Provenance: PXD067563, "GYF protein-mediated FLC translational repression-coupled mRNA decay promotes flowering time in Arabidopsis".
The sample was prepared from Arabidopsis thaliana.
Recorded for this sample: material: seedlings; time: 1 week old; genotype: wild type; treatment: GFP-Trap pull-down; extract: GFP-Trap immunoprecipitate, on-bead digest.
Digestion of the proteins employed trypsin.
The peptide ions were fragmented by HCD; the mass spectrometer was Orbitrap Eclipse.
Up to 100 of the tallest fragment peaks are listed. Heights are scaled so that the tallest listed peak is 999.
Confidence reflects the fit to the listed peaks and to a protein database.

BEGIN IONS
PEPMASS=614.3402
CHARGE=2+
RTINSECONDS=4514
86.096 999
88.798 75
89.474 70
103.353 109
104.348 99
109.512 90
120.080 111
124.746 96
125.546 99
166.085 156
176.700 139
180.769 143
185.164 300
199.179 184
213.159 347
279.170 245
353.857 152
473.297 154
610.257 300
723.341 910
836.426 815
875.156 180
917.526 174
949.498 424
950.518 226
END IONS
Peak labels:
| m/z | ion |
|---|---|
| 166.085 | y1 +F |
| 279.170 | y2 +L |
| 610.257 | b7 |
| 723.341 | b8 +I |
| 836.426 | b9 +I |
| 86.096 | imm(L/I) |
| 120.080 | imm(F) |
Plausible peptides:
1. AHTDAGGIILLF - possible, 45%
2. AHTDAGGLILLF - possible, 45%